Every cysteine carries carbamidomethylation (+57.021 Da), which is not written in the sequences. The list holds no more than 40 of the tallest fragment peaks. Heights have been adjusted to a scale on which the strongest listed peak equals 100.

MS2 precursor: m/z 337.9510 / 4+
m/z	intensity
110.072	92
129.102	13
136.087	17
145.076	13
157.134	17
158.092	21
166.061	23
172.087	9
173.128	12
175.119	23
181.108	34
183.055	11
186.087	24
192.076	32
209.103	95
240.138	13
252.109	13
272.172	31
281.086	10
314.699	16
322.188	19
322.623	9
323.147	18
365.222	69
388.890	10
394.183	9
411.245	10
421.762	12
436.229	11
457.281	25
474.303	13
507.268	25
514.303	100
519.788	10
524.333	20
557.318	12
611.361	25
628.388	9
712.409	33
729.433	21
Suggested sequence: LAHNAITSLRPR
Estimated confidence: secure, 99%
Mods: none; Chemical formula: C58H101N21O16; Monoisotopic mass: 1347.7735 Da; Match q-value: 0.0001
Peak assignments: 110.072 [imm. H]; 157.134 [a2]; 158.092 [y1-NH3]; 175.119 [y1]; 181.108 [int. AH-CO]; 186.087 [int. NA]; 209.103 [int. AH]; 252.109 [int. HN]; 272.172 [y2]; 314.699 [y5++]; 322.188 [b3]; 323.147 [int. AHN]; 365.222 [y6++]; 388.890 [y10+++]; 394.183 [int. AHNA]; 411.245 [y3-NH3]; 421.762 [y7++]; 436.229 [b4]; 457.281 [y8++]; 507.268 [b5]; 514.303 [y9++]; 524.333 [y4-NH3]; 611.361 [y5-NH3]; 628.388 [y5]; 712.409 [y6-NH3]; 729.433 [y6]

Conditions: Cleaved with trypsin. Acquisition instrument: Q Exactive Plus.